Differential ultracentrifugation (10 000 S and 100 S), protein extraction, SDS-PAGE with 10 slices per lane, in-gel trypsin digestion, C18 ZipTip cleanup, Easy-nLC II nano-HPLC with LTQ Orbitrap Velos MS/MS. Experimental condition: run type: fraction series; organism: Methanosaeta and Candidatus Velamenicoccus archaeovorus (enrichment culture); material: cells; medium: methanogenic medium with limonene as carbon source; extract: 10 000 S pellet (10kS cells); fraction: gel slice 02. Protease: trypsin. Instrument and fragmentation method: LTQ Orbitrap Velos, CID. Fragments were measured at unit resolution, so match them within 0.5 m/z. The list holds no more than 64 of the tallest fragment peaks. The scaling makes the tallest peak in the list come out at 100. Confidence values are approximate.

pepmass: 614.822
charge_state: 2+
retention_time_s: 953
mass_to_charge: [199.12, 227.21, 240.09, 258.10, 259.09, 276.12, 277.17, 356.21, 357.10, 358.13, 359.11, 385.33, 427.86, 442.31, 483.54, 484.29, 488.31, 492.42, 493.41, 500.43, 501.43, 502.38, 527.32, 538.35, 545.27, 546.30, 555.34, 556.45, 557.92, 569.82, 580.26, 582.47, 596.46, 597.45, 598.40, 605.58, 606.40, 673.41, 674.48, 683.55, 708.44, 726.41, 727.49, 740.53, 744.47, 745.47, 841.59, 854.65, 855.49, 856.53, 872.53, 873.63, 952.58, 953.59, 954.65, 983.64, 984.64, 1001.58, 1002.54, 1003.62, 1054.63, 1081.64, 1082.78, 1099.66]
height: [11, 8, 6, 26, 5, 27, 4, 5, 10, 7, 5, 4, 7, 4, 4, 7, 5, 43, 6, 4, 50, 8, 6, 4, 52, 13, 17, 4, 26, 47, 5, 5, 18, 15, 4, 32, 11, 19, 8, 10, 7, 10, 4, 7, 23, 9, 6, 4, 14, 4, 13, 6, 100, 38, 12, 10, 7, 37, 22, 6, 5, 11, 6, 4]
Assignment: LIEQAKGPDEK as its M+1 isotope
How sure: 90%
Bonds covered: 9 of 10
Measured neutral mass: 1227.629 Da (M+1 peak)
Residues the ladder does not order: P8-D9
Labelled peaks:
mz,ion
199.12,a2
227.21,b2
276.12,y2
356.21,b3
484.29,b4
488.31,y4
492.42,y9-18^2
501.43,y9^2
527.32,y5-18
538.35,b5-17
545.27,y5
546.30,y5+i
555.34,b5
556.45,b5+i
557.92,y10^2
605.58,precursor-18^2
673.41,y6
674.48,y6+i
683.55,b6
726.41,y7-18
740.53,b7
744.47,y7
745.47,y7+i
855.49,y8-17
856.53,y8-17+i
872.53,y8
873.63,y8+i
952.58,b9
953.59,b9+i
983.64,y9-18
984.64,y9-18+i
1001.58,y9
1002.54,y9+i
1081.64,b10
1082.78,b10+i